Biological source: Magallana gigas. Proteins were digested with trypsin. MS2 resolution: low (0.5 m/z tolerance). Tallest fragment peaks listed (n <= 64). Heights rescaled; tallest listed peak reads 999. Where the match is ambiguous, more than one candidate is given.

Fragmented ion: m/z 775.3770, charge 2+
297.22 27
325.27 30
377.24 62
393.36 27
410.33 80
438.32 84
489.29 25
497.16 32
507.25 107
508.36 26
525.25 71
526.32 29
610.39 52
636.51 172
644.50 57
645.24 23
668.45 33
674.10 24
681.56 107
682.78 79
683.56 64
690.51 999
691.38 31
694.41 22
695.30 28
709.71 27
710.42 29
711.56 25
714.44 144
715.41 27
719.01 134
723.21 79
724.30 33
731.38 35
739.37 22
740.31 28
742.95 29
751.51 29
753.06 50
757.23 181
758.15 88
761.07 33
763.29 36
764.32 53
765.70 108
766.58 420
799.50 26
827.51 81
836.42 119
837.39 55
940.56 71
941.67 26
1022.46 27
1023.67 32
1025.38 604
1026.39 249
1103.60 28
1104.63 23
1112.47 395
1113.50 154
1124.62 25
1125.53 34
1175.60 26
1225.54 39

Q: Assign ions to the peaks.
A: 690.51 is y12(2+), 1025.38 is y8, 766.58 is precursor-H2O(2+), 1112.47 is y9, 1026.39 is y8 M+1, 1113.50 is y9 M+1, 719.01 is y13(2+), 507.25 is b6-H2O, 681.56 is y12-H2O(2+), 438.32 is b5, 410.33 is a5, 525.25 is b6, 1225.54 is y10, 668.45 is y5, 325.27 is b4, 526.32 is b6 M+1, 751.51 is b8, 297.22 is a4, 508.36 is b6-H2O M+1, 799.50 is y6

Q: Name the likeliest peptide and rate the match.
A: LGPGLSPEMNTMFR
Estimated probability: 0.99

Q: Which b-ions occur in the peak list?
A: b4, b5, b6 and b8.

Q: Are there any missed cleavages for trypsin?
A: Zero.

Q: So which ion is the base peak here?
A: The peak at m/z 690.51 is y12(2+): the last 12 residues (PGLSPEMNTMFR), charge 2+.